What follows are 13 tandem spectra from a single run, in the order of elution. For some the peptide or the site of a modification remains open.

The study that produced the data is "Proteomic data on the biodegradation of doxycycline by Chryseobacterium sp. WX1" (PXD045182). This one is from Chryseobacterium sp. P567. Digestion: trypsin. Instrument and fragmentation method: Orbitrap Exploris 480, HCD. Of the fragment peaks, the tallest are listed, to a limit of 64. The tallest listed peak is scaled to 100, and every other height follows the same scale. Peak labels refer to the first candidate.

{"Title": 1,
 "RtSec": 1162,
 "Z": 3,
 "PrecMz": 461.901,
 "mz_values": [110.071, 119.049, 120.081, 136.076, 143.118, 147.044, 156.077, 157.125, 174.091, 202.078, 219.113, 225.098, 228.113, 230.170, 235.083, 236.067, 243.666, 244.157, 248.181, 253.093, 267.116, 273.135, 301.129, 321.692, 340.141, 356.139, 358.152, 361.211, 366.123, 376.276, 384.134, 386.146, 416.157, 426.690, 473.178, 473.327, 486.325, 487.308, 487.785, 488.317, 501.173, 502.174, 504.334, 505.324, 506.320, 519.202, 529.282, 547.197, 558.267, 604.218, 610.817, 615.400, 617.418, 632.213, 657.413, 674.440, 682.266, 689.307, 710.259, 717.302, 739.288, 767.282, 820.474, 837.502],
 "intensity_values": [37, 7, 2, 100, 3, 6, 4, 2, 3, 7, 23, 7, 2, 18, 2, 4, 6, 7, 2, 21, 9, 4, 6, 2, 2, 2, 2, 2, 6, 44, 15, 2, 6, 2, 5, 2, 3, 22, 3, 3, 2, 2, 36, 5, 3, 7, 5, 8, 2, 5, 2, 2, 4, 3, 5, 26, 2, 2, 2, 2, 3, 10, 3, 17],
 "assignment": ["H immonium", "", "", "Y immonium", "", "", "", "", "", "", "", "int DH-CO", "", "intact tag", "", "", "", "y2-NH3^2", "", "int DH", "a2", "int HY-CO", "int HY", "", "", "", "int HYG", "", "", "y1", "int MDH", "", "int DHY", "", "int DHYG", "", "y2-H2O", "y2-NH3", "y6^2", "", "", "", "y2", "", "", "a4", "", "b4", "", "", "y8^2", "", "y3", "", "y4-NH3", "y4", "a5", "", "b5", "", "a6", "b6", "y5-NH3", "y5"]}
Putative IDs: {"YMDHYGIQK(tmt)": "99%"}
Chemical formula: C60[13C]4H95N14[15N]O17S
Calculated mass: 1382.6856 Da
Share of listed intensity explained: 77%
Measured neutral mass: 1382.681 Da
Residues whose order the peaks leave open: M2-D3

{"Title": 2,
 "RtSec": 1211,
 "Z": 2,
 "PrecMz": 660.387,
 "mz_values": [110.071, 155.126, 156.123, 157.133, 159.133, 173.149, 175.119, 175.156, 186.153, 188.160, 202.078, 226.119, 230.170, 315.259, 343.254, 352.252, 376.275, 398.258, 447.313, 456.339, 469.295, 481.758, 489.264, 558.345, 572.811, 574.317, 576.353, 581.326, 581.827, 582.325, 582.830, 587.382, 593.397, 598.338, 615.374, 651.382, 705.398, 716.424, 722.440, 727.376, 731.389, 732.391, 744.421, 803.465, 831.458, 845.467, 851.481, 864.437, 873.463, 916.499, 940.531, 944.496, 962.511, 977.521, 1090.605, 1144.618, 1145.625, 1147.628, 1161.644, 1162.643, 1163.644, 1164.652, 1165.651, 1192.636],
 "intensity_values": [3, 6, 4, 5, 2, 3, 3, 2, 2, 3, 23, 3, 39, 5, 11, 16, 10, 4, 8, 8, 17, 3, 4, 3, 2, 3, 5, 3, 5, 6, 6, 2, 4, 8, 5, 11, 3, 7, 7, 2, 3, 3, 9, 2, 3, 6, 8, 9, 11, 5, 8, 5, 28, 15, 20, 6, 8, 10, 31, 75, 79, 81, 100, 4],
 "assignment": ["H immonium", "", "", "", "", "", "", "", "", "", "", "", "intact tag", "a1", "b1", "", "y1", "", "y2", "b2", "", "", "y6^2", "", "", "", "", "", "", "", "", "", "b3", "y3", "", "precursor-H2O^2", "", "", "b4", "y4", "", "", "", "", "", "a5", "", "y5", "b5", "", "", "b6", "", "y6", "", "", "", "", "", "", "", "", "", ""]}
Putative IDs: {"(tmt)-LLHEEAK(tmt) with a sodium ion in place of a proton (+21.982 Da) (unlocalised)": "90%"}
Measured neutral mass: 1318.759 Da

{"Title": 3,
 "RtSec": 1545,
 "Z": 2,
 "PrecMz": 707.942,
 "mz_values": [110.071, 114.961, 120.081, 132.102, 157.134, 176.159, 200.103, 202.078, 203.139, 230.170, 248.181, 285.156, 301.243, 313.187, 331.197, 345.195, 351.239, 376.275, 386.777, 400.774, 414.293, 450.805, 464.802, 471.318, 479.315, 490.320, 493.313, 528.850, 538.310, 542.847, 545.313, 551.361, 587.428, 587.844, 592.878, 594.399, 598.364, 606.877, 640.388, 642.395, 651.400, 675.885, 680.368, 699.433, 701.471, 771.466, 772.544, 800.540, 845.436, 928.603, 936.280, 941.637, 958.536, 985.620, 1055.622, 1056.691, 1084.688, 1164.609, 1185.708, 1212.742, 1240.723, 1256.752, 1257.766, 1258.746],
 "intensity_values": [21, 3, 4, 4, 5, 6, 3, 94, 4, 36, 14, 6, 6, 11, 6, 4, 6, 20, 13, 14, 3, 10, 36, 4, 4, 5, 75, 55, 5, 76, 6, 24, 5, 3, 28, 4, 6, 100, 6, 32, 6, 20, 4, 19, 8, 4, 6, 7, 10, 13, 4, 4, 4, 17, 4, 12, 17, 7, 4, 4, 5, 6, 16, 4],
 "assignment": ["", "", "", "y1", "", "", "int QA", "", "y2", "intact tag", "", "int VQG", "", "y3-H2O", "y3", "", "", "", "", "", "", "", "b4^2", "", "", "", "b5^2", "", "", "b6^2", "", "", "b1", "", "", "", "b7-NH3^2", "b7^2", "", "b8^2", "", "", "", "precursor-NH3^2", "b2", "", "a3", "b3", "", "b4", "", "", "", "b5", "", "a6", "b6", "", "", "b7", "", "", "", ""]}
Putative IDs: {"(tmt)-K(tmt)NVQGVQAL": "99%"}
Chemical formula: C57[13C]8H113N15[15N]2O17
Calculated mass: 1413.8709 Da
Share of listed intensity explained: 52%
Measured neutral mass: 1413.869 Da
Specificity: one end was not made by the enzyme
Residues whose order the peaks leave open: none

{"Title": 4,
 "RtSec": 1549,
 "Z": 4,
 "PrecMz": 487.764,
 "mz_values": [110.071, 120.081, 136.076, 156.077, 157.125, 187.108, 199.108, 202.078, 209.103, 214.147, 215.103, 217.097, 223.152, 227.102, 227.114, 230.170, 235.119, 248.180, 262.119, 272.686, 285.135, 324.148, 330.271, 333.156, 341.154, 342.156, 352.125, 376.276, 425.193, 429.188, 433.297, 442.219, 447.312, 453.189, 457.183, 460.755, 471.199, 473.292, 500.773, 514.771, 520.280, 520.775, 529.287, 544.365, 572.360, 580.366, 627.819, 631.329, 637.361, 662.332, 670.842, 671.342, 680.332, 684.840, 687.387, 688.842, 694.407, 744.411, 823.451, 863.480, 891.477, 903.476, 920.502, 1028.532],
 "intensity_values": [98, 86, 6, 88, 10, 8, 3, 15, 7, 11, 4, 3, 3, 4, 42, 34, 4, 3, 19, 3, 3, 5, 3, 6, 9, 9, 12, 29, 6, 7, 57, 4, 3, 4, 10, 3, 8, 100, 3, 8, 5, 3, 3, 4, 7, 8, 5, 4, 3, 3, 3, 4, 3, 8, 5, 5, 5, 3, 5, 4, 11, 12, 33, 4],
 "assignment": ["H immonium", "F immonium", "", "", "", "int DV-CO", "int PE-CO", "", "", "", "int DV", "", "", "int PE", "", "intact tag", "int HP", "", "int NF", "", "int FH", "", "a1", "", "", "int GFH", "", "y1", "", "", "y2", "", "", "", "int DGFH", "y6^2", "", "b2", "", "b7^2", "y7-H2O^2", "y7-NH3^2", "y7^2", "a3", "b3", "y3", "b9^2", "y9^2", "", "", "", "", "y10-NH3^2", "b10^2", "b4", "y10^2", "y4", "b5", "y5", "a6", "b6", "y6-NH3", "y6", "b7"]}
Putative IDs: {"K(tmt)DVDGFHPENFGK(tmt)": "95%"}
Chemical formula: C83[13C]8H136N20[15N]2O25
Calculated mass: 1947.0256 Da
Share of listed intensity explained: 70%
Measured neutral mass: 1947.027 Da
Residues whose order the peaks leave open: K1-D2

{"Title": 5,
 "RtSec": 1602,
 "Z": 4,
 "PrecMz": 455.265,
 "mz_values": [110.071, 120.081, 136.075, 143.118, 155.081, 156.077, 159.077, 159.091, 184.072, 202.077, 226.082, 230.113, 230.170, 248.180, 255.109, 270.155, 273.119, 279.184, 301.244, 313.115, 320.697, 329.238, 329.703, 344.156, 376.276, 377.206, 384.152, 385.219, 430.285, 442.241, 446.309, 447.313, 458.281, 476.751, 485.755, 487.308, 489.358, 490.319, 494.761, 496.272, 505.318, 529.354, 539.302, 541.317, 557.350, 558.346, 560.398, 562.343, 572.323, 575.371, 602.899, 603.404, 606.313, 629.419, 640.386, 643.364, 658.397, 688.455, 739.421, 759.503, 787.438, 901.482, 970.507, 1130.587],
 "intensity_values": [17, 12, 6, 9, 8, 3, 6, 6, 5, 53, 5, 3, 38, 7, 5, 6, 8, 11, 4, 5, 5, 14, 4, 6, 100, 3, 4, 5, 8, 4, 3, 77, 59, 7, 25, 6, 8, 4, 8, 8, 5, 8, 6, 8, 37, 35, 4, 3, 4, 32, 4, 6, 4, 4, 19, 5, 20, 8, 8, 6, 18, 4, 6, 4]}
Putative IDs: no peptide assigned
Measured neutral mass: 1817.031 Da

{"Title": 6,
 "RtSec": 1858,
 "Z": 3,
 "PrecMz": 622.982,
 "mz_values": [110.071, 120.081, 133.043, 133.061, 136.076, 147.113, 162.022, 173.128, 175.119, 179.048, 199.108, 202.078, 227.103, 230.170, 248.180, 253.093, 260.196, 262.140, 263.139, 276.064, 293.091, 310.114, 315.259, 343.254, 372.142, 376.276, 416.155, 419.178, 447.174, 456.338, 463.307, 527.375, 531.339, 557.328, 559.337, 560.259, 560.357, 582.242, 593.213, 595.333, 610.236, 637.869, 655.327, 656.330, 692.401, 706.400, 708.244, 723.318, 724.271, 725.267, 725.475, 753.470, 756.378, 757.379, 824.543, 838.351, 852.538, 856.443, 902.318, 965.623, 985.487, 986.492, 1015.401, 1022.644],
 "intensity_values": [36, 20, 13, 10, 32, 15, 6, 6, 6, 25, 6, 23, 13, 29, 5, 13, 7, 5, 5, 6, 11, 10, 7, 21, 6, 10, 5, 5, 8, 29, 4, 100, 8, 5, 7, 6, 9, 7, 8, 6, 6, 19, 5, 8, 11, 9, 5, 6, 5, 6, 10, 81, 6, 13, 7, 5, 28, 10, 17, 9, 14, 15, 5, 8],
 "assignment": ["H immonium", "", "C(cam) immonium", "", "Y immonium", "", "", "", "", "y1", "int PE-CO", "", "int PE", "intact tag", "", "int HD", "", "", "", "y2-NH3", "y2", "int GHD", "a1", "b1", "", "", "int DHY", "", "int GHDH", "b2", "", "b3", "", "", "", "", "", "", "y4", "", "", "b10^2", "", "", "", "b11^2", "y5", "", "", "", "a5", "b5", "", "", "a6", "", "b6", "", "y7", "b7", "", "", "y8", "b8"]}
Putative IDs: {"(tmt)-ILAPEVIGHDHYNC(cam)": "99%"}
Chemical formula: C80[13C]4H128N21[15N]O24S
Calculated mass: 1865.9297 Da
Share of listed intensity explained: 66%
Measured neutral mass: 1865.924 Da
Specificity: one end was not made by the enzyme
Residues whose order the peaks leave open: P4-E5

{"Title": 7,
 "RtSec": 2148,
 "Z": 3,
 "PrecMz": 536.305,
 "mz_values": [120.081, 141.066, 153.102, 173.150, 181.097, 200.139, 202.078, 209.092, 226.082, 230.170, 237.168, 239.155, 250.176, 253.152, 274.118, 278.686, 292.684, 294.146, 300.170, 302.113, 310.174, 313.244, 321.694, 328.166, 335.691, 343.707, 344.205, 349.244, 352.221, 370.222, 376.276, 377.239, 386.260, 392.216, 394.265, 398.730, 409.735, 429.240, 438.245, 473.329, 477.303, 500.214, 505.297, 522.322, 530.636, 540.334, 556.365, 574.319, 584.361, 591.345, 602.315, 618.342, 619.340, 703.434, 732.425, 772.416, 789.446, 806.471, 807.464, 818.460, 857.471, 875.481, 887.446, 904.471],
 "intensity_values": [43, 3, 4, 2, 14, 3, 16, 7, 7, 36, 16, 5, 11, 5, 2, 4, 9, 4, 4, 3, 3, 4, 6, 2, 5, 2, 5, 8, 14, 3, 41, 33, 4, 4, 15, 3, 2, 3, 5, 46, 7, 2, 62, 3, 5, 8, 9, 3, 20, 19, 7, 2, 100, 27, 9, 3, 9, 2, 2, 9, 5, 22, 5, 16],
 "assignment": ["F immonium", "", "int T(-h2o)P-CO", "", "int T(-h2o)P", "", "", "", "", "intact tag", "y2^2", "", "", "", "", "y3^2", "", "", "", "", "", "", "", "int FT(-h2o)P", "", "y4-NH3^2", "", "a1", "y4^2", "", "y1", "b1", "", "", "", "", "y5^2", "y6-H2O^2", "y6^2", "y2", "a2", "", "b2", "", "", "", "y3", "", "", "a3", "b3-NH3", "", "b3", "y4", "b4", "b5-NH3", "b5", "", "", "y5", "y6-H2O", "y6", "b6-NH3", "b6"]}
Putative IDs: {"(tmt)-FQNLGDFT(-h2o)PK(tmt)": "90%"}
Chemical formula: C70[13C]8H117N15[15N]2O19
Calculated mass: 1605.8921 Da
Share of listed intensity explained: 76%
Measured neutral mass: 1605.893 Da
Residues whose order the peaks leave open: none

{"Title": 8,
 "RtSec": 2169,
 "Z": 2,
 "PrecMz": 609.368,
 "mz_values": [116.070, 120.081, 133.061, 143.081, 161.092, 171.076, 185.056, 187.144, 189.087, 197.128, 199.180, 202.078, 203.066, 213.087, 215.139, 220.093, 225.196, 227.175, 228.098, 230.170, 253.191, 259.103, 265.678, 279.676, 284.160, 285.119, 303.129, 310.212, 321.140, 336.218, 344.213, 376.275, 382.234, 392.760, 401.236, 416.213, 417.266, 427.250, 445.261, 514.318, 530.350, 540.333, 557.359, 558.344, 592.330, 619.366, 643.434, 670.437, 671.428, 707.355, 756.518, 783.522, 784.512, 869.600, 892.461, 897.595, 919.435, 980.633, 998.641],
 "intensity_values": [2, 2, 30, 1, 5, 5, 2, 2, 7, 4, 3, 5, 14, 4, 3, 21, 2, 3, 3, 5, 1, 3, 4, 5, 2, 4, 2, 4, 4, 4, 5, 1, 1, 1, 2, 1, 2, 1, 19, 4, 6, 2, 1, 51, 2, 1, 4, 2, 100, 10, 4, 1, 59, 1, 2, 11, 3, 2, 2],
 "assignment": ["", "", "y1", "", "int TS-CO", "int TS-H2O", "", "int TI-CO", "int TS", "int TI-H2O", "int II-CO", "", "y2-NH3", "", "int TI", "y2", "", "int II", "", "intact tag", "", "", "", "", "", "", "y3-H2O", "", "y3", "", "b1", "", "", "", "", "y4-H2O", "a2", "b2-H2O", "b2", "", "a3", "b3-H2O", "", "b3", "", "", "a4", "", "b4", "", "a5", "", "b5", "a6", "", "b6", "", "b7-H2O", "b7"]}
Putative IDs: {"(tmt)-NTIIILTSN": "99%"}
Chemical formula: C51[13C]4H97N12[15N]O17
Calculated mass: 1216.7230 Da
Share of listed intensity explained: 83%
Measured neutral mass: 1216.721 Da
Specificity: one end was not made by the enzyme
Residues whose order the peaks leave open: none

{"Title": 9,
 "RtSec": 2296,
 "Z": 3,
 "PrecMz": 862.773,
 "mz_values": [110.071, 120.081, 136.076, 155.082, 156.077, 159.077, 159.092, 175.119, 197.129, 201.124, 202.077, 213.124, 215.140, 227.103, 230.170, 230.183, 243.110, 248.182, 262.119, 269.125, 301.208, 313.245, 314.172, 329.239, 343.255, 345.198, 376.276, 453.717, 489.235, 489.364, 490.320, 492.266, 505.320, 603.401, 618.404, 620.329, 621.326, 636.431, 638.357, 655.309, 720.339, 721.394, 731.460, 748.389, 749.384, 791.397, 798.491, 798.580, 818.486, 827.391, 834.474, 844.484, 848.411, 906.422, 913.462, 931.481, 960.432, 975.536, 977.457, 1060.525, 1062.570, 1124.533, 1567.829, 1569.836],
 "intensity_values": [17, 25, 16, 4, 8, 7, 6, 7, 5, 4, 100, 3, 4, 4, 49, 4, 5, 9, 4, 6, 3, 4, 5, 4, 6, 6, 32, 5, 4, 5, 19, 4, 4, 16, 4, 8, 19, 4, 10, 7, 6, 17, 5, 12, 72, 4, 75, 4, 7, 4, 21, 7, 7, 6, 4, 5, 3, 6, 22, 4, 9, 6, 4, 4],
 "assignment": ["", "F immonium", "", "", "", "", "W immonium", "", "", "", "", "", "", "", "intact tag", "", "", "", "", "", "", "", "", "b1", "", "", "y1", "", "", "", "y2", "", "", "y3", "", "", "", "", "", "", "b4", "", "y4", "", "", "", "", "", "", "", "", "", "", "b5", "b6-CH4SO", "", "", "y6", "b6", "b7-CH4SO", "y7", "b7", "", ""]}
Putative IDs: {"(tmt)-VM(ox)EDWAFNATLSDEQINK(tmt) at M+1": "99%"}
Chemical formula: C108[13C]8H179N25[15N]2O37S
Calculated mass: 2584.2885 Da
Share of listed intensity explained: 28%
Measured neutral mass: 2585.297 Da (M+1 peak)
Residues whose order the peaks leave open: M2-D4, N8-L11, D13-E14

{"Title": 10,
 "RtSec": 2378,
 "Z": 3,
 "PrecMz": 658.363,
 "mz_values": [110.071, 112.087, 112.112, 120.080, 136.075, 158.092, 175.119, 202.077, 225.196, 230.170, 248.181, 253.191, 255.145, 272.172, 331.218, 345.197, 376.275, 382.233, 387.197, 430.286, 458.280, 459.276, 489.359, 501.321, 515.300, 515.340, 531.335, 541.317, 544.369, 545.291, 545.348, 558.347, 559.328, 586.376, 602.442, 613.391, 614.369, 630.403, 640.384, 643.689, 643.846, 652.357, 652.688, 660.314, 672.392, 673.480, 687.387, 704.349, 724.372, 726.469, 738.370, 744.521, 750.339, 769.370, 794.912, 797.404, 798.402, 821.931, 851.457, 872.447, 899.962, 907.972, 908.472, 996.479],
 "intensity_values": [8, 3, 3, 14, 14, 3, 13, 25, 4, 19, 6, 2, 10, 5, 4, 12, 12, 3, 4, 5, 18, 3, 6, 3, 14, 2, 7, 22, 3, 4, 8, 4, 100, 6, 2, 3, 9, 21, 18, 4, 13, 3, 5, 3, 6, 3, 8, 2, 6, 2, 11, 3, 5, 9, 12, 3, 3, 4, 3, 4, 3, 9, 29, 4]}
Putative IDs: unassigned
Measured neutral mass: 1972.067 Da

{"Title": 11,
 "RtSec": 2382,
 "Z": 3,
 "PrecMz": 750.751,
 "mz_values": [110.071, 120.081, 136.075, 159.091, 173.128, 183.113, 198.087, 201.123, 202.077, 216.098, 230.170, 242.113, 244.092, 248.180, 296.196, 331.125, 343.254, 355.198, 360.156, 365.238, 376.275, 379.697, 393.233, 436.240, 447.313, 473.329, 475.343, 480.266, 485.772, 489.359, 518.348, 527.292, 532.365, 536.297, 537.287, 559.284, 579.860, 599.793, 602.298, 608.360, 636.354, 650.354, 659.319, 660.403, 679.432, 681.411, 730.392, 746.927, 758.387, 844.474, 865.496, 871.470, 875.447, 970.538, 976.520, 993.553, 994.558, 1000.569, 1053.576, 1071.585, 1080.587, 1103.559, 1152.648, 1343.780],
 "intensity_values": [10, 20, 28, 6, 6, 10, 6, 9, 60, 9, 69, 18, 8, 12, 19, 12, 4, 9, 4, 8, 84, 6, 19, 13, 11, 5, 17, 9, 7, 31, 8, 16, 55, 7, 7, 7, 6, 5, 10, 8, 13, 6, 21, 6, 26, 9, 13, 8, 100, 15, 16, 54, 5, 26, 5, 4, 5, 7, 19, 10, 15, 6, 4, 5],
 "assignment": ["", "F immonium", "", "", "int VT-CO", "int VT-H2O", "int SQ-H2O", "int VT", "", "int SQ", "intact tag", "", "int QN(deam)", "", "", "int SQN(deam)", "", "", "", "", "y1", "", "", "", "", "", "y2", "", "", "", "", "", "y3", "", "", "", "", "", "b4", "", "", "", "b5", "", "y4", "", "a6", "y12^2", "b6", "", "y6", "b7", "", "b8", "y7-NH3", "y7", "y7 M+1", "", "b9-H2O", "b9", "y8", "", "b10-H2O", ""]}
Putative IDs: {"(tmt)-AEGN(deam)GVIVTVSQN(deam)AFGVK(tmt)": "95%"}
Chemical formula: C94[13C]8H166N22[15N]2O32
Calculated mass: 2249.2309 Da
Share of listed intensity explained: 61%
Measured neutral mass: 2249.231 Da
Residues whose order the peaks leave open: A1-N4, N13-A14

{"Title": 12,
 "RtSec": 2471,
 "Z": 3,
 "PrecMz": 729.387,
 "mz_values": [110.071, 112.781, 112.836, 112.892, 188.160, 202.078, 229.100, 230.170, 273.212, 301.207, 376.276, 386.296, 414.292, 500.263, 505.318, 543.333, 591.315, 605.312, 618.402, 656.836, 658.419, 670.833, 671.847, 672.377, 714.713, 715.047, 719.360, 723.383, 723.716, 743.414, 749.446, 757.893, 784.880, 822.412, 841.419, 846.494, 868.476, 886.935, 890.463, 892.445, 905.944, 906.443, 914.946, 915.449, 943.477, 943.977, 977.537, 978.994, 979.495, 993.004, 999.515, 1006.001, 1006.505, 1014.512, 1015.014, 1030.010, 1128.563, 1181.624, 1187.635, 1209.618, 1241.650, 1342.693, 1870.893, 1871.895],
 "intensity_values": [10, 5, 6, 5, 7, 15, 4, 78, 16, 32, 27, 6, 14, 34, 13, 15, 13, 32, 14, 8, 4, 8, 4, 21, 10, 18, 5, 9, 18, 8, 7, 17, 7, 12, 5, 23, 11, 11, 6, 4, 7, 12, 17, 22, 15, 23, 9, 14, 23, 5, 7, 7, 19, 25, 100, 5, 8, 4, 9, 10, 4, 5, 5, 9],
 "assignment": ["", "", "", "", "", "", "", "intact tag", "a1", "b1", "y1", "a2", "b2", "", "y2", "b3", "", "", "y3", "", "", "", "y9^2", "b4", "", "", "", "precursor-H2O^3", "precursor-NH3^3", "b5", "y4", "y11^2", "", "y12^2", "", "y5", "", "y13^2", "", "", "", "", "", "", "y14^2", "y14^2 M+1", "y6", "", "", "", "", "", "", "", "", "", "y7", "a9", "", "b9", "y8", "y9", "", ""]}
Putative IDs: {"(tmt)-AIEEATTLEMPMLEK(tmt) and a sodium ion in place of a proton (+21.982 Da), position not fixed by the fragments": "90%"}
Measured neutral mass: 2185.139 Da

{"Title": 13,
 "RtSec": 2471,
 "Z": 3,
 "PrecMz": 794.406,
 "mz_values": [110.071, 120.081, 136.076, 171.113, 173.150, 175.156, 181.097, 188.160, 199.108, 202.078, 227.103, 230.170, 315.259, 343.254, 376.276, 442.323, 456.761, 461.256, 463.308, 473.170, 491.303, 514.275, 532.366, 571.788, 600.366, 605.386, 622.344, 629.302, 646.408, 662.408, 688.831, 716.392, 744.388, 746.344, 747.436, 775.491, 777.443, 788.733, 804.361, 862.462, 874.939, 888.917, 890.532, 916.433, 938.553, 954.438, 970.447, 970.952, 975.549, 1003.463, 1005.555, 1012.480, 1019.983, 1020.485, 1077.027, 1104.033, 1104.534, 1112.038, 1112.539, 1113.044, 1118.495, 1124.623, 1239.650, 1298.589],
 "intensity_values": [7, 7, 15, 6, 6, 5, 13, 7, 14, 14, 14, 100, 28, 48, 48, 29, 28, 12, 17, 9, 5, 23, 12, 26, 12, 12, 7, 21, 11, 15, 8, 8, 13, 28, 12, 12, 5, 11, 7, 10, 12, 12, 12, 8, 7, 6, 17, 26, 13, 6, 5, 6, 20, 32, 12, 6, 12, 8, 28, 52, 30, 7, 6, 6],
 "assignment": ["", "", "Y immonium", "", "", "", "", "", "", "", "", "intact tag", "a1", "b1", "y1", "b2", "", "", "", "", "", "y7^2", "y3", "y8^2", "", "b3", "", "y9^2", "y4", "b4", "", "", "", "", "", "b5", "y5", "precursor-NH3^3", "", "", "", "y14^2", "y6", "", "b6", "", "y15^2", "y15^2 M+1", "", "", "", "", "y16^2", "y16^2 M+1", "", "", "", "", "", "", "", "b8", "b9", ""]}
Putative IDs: {"(tmt)-IVYGLYADDDDLMNGVK(tmt) with a sodium ion in place of a proton (+21.982 Da); the site is not settled": "90%"}
Measured neutral mass: 2380.196 Da